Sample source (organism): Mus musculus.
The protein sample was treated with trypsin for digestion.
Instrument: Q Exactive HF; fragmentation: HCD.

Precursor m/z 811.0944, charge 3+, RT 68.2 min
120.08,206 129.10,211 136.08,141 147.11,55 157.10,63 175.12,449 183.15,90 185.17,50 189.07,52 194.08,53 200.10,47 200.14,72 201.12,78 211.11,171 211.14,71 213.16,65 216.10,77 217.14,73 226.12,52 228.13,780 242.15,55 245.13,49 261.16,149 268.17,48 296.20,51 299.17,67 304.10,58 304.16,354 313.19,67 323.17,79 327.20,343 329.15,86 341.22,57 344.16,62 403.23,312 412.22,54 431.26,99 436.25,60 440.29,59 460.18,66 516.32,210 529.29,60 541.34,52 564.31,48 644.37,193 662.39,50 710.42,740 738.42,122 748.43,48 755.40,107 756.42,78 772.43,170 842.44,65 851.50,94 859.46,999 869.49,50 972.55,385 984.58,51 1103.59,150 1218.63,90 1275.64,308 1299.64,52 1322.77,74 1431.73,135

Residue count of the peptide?
23 residues in total.

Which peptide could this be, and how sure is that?
VQVLTAGSLMGVGDMISQQLVER, very strong, 99%

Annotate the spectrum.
[(129.10, "internal GV-CO"), (157.10, "internal GV"), (175.12, "y1"), (185.17, "internal VL-CO"), (189.07, "internal MG"), (200.14, "a2"), (201.12, "internal SL"), (211.11, "b2-NH3"), (213.16, "internal VL"), (216.10, "internal SQ"), (217.14, "internal LM-CO"), (228.13, "b2"), (242.15, "internal QL"), (245.13, "internal LM"), (304.10, "internal GDM"), (304.16, "y2"), (327.20, "b3"), (329.15, "internal GVGD"), (341.22, "internal QVL"), (344.16, "internal SQQ"), (403.23, "y3"), (440.29, "b4"), (516.32, "y4"), (541.34, "b5"), (644.37, "y5"), (738.42, "b8-H2O"), (755.40, "y6-NH3"), (756.42, "b8"), (772.43, "y6"), (842.44, "y7-NH3"), (851.50, "b9-H2O"), (859.46, "y7"), (972.55, "y8"), (1103.59, "y9"), (1275.64, "y11"), (1431.73, "y13")]

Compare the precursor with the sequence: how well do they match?
The deviation from the calculated m/z of 811.0943 is +0.1 ppm.

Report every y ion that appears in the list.
y1, y2, y3, y4, y5, y6, y7, y8, y9, y11 and y13.

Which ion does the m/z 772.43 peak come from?
It is y6 at m/z 772.43: the last 6 residues (QQLVER), charge 1+.